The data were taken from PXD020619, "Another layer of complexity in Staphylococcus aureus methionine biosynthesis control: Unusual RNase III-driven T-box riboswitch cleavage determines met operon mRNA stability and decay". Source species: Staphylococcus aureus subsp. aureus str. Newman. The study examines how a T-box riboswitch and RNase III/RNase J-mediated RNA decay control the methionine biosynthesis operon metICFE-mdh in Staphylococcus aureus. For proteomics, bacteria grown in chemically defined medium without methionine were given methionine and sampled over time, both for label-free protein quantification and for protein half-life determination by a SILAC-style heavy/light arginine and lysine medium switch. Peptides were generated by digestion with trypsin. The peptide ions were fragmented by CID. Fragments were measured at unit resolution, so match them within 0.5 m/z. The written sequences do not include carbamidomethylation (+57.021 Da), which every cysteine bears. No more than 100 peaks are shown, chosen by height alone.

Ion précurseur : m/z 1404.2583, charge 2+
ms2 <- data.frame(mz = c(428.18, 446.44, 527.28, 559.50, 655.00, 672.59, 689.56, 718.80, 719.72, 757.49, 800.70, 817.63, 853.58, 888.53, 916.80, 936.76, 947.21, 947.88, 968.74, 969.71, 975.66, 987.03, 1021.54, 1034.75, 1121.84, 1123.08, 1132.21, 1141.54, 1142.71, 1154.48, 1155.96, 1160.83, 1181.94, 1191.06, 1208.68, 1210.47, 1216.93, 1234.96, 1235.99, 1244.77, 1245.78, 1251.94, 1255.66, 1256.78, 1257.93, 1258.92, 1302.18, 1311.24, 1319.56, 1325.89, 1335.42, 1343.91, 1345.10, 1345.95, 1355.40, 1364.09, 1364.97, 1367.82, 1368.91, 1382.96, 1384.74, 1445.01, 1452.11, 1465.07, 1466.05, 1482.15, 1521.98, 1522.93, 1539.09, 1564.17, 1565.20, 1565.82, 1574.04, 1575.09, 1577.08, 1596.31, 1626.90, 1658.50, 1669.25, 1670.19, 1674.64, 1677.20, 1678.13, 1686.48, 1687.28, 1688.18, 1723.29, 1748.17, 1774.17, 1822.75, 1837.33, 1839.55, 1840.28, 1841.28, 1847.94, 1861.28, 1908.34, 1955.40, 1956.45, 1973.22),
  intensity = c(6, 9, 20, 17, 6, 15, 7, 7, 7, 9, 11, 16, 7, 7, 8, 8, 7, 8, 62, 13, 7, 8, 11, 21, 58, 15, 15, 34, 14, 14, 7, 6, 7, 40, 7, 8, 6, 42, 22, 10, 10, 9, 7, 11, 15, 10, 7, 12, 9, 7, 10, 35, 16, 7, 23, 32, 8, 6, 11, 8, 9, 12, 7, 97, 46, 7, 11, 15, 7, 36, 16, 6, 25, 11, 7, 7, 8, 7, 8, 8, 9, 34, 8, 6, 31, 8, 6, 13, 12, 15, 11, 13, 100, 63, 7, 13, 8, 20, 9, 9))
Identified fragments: y16 1840.28, y13 1465.07, y16 M+1 1841.28, b9 968.74, y10 1121.84, y13 M+1 1466.05, y11 1234.96, y21++ 1191.06, y14 1564.17, b12 1343.91, y15 1677.20, y20++ 1141.54, y12 1364.09, b15 1687.28, b14 1574.04, y11 M+1 1235.99, y9 1034.75, b5 527.28, y17 1955.40, y5 559.50, y14 M+1 1565.20, b12 M+1 1345.10, y6 672.59, b17 1861.28, b9 M+1 969.71, b16 1774.17, b13 1445.01, b14 M+1 1575.09, y7 800.70, b11 1244.77, y17 M+1 1956.45, y23++ 1319.56, y4 446.44, y15 M+1 1678.13, b22++ 1210.47, y12 M+1 1364.97, y8 947.88, b15-H2O 1669.25, b15 M+1 1688.18, b8 853.58, y22++ 1255.66, b12-H2O 1325.89
Shortlist:
* VAQEVKPTDYLVTELSSFQLLGIEK, confident
Elemental formula: C128H207N29O41
Mass error: +0.6 ppm
Backbone bonds with an ion: 19 of 24
Protein: UDP-N-acetylmuramoylalanine--D-glutamate ligase (murD, A6QG83)
Residues the ladder does not order: V1-A2, K6-T8, I23-K25